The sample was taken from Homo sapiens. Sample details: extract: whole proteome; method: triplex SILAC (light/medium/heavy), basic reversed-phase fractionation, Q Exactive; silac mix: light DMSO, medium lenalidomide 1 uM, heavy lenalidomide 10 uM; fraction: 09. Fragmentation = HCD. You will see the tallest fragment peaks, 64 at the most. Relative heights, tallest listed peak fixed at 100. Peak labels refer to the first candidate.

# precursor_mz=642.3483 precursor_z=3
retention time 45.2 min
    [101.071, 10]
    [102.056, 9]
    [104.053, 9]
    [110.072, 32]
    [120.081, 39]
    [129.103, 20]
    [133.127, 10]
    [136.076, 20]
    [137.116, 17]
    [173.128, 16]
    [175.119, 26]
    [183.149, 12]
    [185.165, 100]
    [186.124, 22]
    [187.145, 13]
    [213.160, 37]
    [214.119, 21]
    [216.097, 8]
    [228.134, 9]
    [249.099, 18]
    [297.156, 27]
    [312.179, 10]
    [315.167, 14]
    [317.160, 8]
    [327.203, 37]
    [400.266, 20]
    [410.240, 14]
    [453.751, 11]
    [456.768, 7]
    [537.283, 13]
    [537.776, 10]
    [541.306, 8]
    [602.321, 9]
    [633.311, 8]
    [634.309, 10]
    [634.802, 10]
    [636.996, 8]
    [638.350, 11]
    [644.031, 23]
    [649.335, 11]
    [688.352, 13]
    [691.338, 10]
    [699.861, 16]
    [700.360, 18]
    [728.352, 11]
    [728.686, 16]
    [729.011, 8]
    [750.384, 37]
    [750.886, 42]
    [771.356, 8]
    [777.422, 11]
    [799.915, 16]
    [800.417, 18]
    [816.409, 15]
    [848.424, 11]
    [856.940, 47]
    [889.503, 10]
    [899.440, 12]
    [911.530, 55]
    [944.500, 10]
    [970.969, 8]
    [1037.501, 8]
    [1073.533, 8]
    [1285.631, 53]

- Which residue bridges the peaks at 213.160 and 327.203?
  Observed 114.043, residue mass 114.043, matched to asparagine (N).

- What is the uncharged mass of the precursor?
  The m/z less the proton mass (1.00728), all multiplied by 3, is 1924.023 Da.

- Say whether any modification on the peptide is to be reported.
  No modifications to list.

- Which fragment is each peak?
  175.119 is y(1) +R | 312.179 is y(2) +H | 688.352 is y(5) +NYV | 816.409 is y(6) +Q | 944.500 is y(7) +K | 537.283 is y(8)(2+) +E | 1285.631 is y(10) +PD | 699.861 is y(11)(2+) +L | 750.384 is y(12)(2+) +T | 799.915 is y(13)(2+) +V | 856.940 is y(14)(2+) +N | 213.160 is b(2) +VI | 327.203 is b(3) +N | 634.309 is y(10)-H2O(2+) | 634.802 is y(10)-NH3(2+) | 848.424 is y(14)-NH3(2+) | 185.165 is a(2) | 186.124 is NV-CO internal | 214.119 is NV internal | 228.134 is IN internal | 297.156 is NVT-H2O internal | 315.167 is NVT internal | 101.071 is imm(Q) | 102.056 is imm(E) | 110.072 is imm(H) | 136.076 is imm(Y) | 700.360 is y(11)(2+) iso1 | 750.886 is y(12)(2+) iso1 | 800.417 is y(13)(2+) iso1

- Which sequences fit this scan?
  VINVTLPDEKQNYVHR - almost certain

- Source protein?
  ATP-dependent RNA helicase DDX1 (DDX1, Q92499), residues 587 to 602.

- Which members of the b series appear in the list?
  b2 and b3.

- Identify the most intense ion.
  At m/z 185.165: a(2), corresponding to the first 2 residues (VI), charge 1+, minus CO.

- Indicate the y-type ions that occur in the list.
  y1, y2, y5, y6, y7, y8, y10, y11, y12, y13 and y14.